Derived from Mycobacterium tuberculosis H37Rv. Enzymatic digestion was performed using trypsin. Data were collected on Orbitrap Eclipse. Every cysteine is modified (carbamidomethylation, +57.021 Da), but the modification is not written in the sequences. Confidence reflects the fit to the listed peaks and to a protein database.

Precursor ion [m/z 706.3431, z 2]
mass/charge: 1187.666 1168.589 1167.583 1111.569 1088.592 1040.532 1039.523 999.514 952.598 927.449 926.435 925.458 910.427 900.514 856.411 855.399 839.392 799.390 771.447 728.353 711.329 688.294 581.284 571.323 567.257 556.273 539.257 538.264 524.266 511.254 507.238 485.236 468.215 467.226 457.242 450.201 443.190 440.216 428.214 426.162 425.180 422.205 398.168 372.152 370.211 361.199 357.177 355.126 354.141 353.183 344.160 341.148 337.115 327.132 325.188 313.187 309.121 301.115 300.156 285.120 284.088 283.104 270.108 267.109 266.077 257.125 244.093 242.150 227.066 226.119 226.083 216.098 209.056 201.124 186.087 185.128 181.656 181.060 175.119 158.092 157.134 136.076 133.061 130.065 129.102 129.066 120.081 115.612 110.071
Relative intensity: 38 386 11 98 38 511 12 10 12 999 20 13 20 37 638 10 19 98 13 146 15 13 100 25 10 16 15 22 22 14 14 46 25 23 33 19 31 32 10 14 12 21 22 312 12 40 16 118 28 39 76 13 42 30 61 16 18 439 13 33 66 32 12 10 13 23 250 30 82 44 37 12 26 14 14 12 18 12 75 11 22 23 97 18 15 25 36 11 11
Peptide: DQGAIAGAFGYWR
Est. probability: 99%
Competing matches: none
Elemental formula: C65H90N18O18; Theoretical neutral mass: 1410.6680 Da; Mass error: +2.5 ppm; Explained intensity: 82%; Bond coverage: 11 of 12; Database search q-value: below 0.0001; Protein: Probable succinate dehydrogenase [iron-sulfur subunit] (Succinic dehydrogenase) (Rv0248c, O53670); Species: Mycobacterium tuberculosis; Precursor neutral mass: 1410.672 Da; Order not shown by the fragments: D1-Q2
Peak assignments: 175.12: y1, 361.20: y2, 524.27: y3, 581.28: y4, 728.35: y5, 799.39: y6, 856.41: y7, 927.45: y8, 1040.53: y9, 1111.57: y10, 1168.59: y11, 244.09: b2, 301.12: b3, 372.15: b4, 485.24: b5, 556.27: b6, 158.09: y1-NH3, 507.24: y3-NH3, 711.33: y5-NH3, 839.39: y7-NH3, 910.43: y8-NH3, 226.08: b2-H2O, 227.07: b2-NH3, 283.10: b3-H2O, 284.09: b3-NH3, 354.14: b4-H2O, 355.13: b4-NH3, 467.23: b5-H2O, 468.22: b5-NH3, 538.26: b6-H2O, 216.10: a2, 457.24: a5, 129.07: int GA, 157.13: int AI-CO, 185.13: int AI, 186.09: int QG, 242.15: int GAI, 257.13: int QGA, 313.19: int GAIA, 370.21: int QGAI, 120.08: imm F, 136.08: imm Y